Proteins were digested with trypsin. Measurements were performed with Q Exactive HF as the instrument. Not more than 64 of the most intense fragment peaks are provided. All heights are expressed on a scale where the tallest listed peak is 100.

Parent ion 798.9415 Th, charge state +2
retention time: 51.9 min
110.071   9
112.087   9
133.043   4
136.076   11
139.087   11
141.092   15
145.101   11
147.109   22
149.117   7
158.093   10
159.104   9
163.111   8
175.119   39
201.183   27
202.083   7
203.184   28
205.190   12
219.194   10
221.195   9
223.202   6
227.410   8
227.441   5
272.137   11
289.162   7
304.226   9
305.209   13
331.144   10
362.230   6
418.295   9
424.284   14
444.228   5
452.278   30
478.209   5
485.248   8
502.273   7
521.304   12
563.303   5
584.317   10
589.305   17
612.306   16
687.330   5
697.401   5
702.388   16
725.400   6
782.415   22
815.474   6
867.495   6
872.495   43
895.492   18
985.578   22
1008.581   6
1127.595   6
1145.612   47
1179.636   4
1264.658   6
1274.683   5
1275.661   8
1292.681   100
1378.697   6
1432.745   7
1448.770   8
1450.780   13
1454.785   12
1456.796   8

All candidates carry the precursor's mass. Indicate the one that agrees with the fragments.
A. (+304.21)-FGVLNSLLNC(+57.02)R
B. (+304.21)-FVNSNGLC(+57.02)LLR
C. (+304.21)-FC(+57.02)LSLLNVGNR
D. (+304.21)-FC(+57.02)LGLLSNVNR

Answer: D

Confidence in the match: 99%
Matched peaks:
  1145.612 y10
  872.495 y8
  175.119 y1
  452.278 b1
  985.578 y9
  782.415 b4
  895.492 b5
  589.305 y5
  702.388 y6
  612.306 b2
  424.284 a1
  272.137 y2-NH3
  584.317 a2
  158.093 y1-NH3
  331.144 C(+57.02)LG internal
  112.087 immonium R-NH3
  485.248 y4-NH3
  202.083 SN internal
  502.273 y4
  289.162 y2
  815.474 y7
  1127.595 y10-H2O
  1008.581 b6
  725.400 b3
  444.228 C(+57.02)LGL internal
  697.401 a3
  133.043 immonium C(cam)